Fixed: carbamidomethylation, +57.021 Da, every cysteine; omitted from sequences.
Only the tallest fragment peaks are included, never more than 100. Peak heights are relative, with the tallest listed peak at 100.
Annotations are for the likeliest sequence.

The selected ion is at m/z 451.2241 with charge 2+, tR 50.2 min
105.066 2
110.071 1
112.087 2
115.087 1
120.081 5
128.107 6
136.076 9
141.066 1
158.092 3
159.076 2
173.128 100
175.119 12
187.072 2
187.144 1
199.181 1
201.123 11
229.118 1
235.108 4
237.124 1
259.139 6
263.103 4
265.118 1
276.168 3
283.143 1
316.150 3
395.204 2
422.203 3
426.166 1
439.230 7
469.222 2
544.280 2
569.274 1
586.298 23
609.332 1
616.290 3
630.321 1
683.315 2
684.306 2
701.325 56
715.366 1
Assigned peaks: {"173.128": "a2", "701.325": "y5", "586.298": "y4", "175.119": "y1", "201.123": "b2", "136.076": "Y immonium", "439.230": "y3", "259.139": "y2-NH3", "120.081": "F immonium", "235.108": "internal DF-CO", "263.103": "internal DF", "276.168": "y2", "158.092": "y1-NH3", "422.203": "y3-NH3", "316.150": "b3", "683.315": "y5-H2O", "112.087": "R-NH3 immonium", "229.118": "internal ID", "426.166": "internal DFY", "265.118": "internal YT", "569.274": "y4-NH3", "237.124": "internal YT-CO"}
Proposed peptides:
1. SIDFYTR: 0.99
Modified residues: none
Calculated monoisotopic mass: 900.4341 Da
Share of listed intensity explained: 89%
Bonds covered: 5 of 6
Precursor neutral mass: 900.434 Da

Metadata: Species sampled: Cupriavidus metallidurans CH34. Proteins were cut into peptides with trypsin. The instrument was Orbitrap Exploris 480, and the fragmentation method was HCD.